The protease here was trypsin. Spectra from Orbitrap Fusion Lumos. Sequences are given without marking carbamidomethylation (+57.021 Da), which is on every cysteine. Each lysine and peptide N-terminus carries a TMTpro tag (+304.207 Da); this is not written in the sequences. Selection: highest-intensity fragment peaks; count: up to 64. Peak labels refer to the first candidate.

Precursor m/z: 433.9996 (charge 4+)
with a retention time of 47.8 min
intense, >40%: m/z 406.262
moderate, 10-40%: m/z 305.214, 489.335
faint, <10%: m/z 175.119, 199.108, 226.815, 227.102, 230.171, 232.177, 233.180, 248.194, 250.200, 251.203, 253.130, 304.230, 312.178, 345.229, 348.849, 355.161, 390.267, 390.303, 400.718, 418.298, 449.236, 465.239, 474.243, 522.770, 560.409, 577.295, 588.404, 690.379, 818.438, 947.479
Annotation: 175.119 is y1+ +R, 312.178 is y2+ +H, 449.236 is y3+ +H, 577.295 is y4+ +Q, 690.379 is y5+ +L, 818.438 is y6+ +Q, 947.479 is y7+ +E, 474.243 is y7++, 522.770 is y8++ +P, 348.849 is y8+++, 418.298 is b1+ +I, 489.335 is b2+ +A, 588.404 is b3+ +V, 465.239 is y7-H2O++, 390.303 is a1+, 560.409 is a3+, 355.161 is int. PEQ, 305.214 is whole tag
Sequence: IAVTPEQLQHHR (99%)
Theoretical neutral mass: 1731.9705 Da; Intensity explained: 40%; Observed mass: 1731.969 Da; Residues whose order the peaks leave open: none